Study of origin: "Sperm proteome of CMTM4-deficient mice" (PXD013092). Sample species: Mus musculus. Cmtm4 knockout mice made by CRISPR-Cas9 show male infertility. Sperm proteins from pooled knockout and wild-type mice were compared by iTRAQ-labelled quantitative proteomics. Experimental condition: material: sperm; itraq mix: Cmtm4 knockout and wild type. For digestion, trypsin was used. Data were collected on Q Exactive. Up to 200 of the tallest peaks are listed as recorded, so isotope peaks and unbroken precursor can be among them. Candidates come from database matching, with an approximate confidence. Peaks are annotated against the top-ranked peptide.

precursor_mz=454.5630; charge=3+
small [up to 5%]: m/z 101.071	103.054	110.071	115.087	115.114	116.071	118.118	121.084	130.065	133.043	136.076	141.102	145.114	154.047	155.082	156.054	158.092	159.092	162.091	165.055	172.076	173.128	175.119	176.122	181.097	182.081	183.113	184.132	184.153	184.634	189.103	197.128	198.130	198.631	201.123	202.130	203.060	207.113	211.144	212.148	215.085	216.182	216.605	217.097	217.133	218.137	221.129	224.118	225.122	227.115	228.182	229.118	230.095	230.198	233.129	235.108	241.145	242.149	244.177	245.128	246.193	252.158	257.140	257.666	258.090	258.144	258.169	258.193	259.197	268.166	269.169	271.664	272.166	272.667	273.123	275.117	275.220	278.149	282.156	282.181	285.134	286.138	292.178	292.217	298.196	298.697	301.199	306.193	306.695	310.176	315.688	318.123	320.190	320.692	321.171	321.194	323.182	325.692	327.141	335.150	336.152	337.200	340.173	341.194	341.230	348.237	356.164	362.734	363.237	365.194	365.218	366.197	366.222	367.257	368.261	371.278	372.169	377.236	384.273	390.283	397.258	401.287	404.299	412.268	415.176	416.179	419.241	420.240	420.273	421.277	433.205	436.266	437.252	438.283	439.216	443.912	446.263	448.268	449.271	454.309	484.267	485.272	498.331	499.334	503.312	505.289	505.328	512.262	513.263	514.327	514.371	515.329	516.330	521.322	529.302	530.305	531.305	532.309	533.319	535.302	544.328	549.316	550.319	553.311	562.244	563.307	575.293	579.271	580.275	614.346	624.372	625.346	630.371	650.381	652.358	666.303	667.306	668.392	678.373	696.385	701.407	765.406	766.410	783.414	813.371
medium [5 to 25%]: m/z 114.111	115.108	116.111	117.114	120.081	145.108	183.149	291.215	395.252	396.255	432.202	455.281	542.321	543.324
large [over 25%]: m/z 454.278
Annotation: [(114.111, "reporter ion"), (115.108, "reporter ion"), (115.114, "reporter ion"), (116.111, "reporter ion"), (117.114, "reporter ion"), (118.118, "reporter ion isotope"), (120.081, "immonium F"), (121.084, "immonium F isotope"), (133.043, "immonium C(cam)"), (145.108, "whole tag"), (158.092, "y1-NH3"), (175.119, "y1"), (176.122, "y1 isotope"), (216.182, "a1"), (216.605, "y3(2+)"), (244.177, "b1"), (301.199, "b2"), (318.123, "y2-NH3"), (335.150, "y2"), (336.152, "y2 isotope"), (415.176, "y3-NH3"), (416.179, "y3-NH3 isotope"), (420.273, "a3"), (421.277, "a3 isotope"), (432.202, "y3"), (433.205, "y3 isotope"), (448.268, "b3"), (449.271, "b3 isotope"), (521.322, "a4"), (531.305, "b4-H2O"), (532.309, "b4-H2O isotope"), (549.316, "b4"), (550.319, "b4 isotope"), (562.244, "y4-NH3"), (579.271, "y4"), (580.275, "y4 isotope"), (666.303, "y5"), (667.306, "y5 isotope"), (668.392, "a5"), (678.373, "b5-H2O"), (696.385, "b5"), (765.406, "b6-H2O"), (766.410, "b6-H2O isotope"), (783.414, "b6"), (813.371, "y6")]
Best hit: [+144.1021]-VGFTFSFPC[+57.0215]R
Reliability: 0.99
Mods: an iTRAQ 4-plex tag on the N-terminus and carbamidomethylation on C9
Elemental formula: C61[13C]3H92N15[15N]O15S
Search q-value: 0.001
Protein's organism: Mus musculus
Peptide ends: one end was not made by the enzyme